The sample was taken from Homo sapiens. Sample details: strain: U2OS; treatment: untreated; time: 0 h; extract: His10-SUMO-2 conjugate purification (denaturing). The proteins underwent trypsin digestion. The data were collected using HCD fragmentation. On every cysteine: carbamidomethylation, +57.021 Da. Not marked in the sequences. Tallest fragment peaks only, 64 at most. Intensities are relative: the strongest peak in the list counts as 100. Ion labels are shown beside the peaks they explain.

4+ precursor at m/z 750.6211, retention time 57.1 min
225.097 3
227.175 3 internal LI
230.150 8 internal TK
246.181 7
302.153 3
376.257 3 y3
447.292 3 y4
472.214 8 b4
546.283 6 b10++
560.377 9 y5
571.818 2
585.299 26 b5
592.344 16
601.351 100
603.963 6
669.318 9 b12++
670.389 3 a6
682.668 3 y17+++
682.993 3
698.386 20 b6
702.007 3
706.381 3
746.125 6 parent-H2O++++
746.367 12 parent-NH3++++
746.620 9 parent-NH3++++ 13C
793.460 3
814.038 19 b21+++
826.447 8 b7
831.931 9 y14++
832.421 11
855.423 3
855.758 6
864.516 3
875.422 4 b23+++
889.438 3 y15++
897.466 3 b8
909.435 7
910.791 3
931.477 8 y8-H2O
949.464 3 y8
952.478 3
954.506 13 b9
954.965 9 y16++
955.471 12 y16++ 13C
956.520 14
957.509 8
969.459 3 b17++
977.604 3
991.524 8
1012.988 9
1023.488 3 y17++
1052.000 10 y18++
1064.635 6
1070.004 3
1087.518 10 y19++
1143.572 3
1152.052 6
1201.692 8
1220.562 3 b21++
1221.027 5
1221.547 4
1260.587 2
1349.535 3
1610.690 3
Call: RDAELIQAGHMDSRLDELCNDIATKK
Reliability: 99%
Modifications: only the fixed ones; Elemental formula: C123H207N39O44S2; Monoisotopic mass: 2998.4601 Da; Share of listed intensity explained: 48%; Protein match: Bromodomain-containing protein 8 (BRD8, Q9H0E9); Taxon: Homo sapiens; Precursor neutral mass: 2998.455 Da; Residues the ladder does not order: R1-E4, S13-E17, C19-D21, T24-K26